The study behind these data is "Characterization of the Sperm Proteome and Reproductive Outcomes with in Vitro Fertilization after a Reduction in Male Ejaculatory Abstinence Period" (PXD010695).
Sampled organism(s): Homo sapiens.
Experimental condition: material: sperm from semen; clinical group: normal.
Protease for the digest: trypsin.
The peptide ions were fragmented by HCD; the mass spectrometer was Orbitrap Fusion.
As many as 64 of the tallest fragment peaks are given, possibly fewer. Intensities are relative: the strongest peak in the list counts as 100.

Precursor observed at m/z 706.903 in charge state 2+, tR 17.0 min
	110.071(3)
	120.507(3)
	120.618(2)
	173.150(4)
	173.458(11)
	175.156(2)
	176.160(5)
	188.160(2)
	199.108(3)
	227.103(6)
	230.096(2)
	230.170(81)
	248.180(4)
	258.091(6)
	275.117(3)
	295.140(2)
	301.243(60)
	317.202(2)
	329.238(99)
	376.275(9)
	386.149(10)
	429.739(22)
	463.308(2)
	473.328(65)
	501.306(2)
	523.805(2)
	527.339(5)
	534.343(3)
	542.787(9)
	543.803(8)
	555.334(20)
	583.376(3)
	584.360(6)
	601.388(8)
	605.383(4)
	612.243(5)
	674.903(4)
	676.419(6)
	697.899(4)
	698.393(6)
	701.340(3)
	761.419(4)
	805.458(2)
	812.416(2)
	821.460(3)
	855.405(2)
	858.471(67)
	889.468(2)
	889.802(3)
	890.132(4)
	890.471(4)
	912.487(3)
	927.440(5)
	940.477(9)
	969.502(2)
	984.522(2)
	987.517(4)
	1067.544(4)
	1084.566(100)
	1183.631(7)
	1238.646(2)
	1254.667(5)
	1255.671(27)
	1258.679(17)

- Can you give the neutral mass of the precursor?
  Applying (m/z − 1.00728) × 2 yields 1411.791 Da.

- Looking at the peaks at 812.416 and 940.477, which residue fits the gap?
  Spacing 128.061 -> glutamine (Q), residue mass 128.059.

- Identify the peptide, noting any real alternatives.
  [TMT6plex]-VPEPC[Carbamidomethyl]QPK[TMT6plex], probability 0.99

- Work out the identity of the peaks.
  y1 376.275
y2 473.328
y3 601.388
y4 761.419
y5 858.471
y5(2+) 429.739
y6 987.517
y7 1084.566
y7(2+) 542.787
b1 329.238
b3 555.334
b5 812.416
b6 940.477
y3-H2O 583.376
y3-NH3 584.360
y6-H2O 969.502
y7-NH3 1067.544
a1 301.243
a3 527.339
a6 912.487
prec-H2O(2+) 697.899
prec-NH3(2+) 698.393
int. PE-CO 199.108
int. PE 227.103
int. PC[Carbamidomethyl]-CO 230.096
int. PC[Carbamidomethyl] 258.091
int. PC[Carbamidomethyl]Q 386.149
int. PEPC[Carbamidomethyl]Q 612.243
whole tag 230.170

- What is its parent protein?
  Cornifin-A (SPRR1A, P35321), residues 53 to 60; it is shared, with other genes numbering 1.